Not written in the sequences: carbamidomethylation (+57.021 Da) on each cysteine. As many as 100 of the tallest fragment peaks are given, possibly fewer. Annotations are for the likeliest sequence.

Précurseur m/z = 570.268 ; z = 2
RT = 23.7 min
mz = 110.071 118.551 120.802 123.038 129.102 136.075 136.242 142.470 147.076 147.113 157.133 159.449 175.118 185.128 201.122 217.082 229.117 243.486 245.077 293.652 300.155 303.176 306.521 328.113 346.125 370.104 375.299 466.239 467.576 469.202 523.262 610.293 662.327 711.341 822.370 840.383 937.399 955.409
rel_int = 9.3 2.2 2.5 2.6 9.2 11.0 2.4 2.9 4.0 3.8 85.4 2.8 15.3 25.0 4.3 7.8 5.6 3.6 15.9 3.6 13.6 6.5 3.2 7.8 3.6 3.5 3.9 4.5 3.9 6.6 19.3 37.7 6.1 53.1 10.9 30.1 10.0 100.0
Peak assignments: 136.075: imm(Y); 157.133: a2; 175.118: y1; 185.128: b2; 201.122: int LD-CO; 217.082: int DE-CO; 229.117: int LD; 245.077: int DE; 300.155: b3; 303.176: y2; 328.113: int DET-H2O; 346.125: int DET; 466.239: y3; 469.202: y8-H2O(2+); 523.262: y4; 610.293: y5; 711.341: y6; 822.370: y7-H2O; 840.383: y7; 937.399: y8-H2O; 955.409: y8
Peptide: ALDETSGYQR, probability 0.99
Modified residues: none
Calculated mass: 1138.5255 Da
Backbone bonds with an ion: 8 of 9
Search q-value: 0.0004
From protein: SusC-like TonB-dependent receptor (Fjoh_0403, A5FMY7)
Taxon: Flavobacterium johnsoniae
Precursor neutral mass: 1138.521 Da
Specificity: one end was not made by the enzyme
Residues whose order the peaks leave open: A1-L2

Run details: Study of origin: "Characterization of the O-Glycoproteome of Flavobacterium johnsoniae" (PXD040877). The biological source of the sample is Flavobacterium johnsoniae UW101. Experimental condition: strain: UW101; extract: SDS-PAGE gel bands, trypsin digest. The enzyme used for digestion was trypsin. Instrument for these spectra: Orbitrap Fusion Lumos.